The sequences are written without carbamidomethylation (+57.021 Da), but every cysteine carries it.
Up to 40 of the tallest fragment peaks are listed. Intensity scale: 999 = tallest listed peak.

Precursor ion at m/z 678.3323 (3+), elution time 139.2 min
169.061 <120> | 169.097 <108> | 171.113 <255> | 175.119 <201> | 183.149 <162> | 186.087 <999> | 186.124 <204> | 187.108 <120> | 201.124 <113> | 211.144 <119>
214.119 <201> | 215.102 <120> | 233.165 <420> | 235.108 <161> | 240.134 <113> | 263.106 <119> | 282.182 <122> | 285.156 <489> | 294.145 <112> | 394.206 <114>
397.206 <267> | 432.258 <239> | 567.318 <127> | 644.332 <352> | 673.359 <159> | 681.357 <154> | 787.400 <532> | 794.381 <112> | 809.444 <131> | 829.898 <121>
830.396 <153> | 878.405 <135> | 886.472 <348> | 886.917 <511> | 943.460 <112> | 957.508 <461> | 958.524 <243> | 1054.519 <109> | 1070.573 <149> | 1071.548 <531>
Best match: FLNASDVSFLCLPDVASR + a sodium ion in place of a proton (+21.982 Da) (site open) (40%)
What each peak is:
y1	175.119
a2	233.165
y4	432.258
y6	644.332
y12-H2O^2	673.359
y14^2	794.381
y15^2	829.898
y15^2 13C	830.396
y16-NH3^2	878.405
y16^2	886.917
y17^2	943.460

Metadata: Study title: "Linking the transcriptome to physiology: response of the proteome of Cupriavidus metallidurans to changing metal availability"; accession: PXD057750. The sample derives from Cupriavidus metallidurans CH34. Sample details: medium: Tris-buffered mineral salt medium with sodium gluconate. Proteins were cut into peptides with trypsin. The mass spectrometer used was Orbitrap Exploris 480, with HCD as the fragmentation method.